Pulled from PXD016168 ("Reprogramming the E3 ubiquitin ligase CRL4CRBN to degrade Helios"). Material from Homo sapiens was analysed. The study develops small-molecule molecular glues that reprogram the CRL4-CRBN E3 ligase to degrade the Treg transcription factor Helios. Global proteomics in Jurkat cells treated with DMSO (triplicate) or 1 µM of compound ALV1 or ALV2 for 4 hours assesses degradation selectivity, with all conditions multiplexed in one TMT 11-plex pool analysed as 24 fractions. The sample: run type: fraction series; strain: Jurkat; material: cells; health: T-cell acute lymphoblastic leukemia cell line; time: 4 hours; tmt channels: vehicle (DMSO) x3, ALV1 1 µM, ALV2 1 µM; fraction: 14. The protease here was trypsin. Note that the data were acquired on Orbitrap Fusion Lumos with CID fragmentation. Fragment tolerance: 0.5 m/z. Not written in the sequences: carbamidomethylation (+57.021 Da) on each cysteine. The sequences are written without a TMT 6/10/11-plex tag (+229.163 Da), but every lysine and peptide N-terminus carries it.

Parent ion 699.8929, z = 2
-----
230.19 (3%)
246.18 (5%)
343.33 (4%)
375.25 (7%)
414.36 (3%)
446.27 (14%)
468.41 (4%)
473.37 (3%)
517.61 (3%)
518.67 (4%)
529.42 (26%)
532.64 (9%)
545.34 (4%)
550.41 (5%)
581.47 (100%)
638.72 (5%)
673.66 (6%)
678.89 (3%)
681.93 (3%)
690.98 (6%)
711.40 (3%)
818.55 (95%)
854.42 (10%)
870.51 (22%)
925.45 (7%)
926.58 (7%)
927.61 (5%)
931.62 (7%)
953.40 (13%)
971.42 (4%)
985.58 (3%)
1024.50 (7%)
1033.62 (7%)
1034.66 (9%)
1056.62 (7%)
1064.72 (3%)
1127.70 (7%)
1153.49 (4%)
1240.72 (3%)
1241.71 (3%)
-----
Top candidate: LADSSDLPVPR, 99%
PTMs: only the fixed ones
Monoisotopic mass: 1397.7717 Da
Intensity explained: 64%
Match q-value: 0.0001
Protein: Protein NPAT (NPAT, Q14207)
Position in protein: 1259-1269
Organism: Homo sapiens
Order taken from the database: S4-D6, P8-V9, P10-R11
Matched peaks:
-----
230.19 (3%) none
246.18 (5%) none
343.33 (4%) b1
375.25 (7%) none
414.36 (3%) b2
446.27 (14%) none
468.41 (4%) y4
473.37 (3%) none
517.61 (3%) none
518.67 (4%) none
529.42 (26%) b3
532.64 (9%) none
545.34 (4%) none
550.41 (5%) none
581.47 (100%) y5
638.72 (5%) none
673.66 (6%) none
678.89 (3%) none
681.93 (3%) none
690.98 (6%) p-H2O++
711.40 (3%) none
818.55 (95%) b6
854.42 (10%) none
870.51 (22%) y8
925.45 (7%) none
926.58 (7%) none
927.61 (5%) none
931.62 (7%) b7
953.40 (13%) none
971.42 (4%) none
985.58 (3%) y9
1024.50 (7%) none
1033.62 (7%) none
1034.66 (9%) none
1056.62 (7%) y10
1064.72 (3%) none
1127.70 (7%) b9
1153.49 (4%) none
1240.72 (3%) none
1241.71 (3%) none
-----